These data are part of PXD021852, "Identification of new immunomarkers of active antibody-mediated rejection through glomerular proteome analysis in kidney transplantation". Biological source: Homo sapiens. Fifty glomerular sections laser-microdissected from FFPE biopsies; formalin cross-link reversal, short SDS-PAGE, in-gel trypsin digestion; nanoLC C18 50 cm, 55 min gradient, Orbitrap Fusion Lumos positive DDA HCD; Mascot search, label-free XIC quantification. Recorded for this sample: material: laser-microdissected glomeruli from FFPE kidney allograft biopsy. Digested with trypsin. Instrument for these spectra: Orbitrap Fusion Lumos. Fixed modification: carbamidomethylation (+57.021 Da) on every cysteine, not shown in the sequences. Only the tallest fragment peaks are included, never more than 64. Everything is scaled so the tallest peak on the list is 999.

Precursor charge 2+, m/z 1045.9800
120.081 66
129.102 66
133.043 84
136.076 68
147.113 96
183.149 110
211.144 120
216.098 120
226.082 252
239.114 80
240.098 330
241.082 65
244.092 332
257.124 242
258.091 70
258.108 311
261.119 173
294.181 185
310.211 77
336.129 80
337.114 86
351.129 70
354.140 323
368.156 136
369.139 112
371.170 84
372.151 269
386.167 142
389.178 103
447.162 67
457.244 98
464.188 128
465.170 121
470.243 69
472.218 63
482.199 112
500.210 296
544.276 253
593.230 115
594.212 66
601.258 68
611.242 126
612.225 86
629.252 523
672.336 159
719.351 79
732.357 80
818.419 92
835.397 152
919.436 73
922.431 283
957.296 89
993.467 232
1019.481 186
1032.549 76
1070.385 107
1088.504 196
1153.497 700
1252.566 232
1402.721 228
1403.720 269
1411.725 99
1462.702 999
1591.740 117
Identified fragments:
- 120.081: imm(F)
- 129.102: y1-H2O
- 133.043: imm(C(cam))
- 136.076: imm(Y)
- 147.113: y1
- 183.149: PL-CO internal
- 211.144: PL internal
- 216.098: a2
- 226.082: b2-H2O
- 240.098: QE-H2O internal
- 244.092: b2
- 257.124: QQ internal
- 258.108: QE internal
- 294.181: y2
- 310.211: PLV internal
- 354.140: b3-H2O
- 368.156: QQE-H2O internal
- 372.151: b3
- 386.167: QQE internal
- 457.244: y3
- 470.243: PLVC internal
- 472.218: a4
- 482.199: b4-H2O
- 500.210: b4
- 544.276: y4
- 601.258: a5
- 611.242: b5-H2O
- 612.225: b5-NH3
- 629.252: b5
- 672.336: y5
- 835.397: y6
- 922.431: y7
- 993.467: y8
- 1153.497: y9
- 1252.566: y10
- 1462.702: y12
- 1591.740: y13
Shortlist: {"S[+27.9949]QQQEPLVCASYQSYFK": "low, 55%", "[+27.9949]-SQQQEPLVCASYQSYFK": "very low, 30%"}
From protein: Keratin, type I cuticular Ha3-I (KRT33A, O76009) | Residues: 92-108 | Protein's organism: Homo sapiens | Precursor neutral mass: 2089.945 Da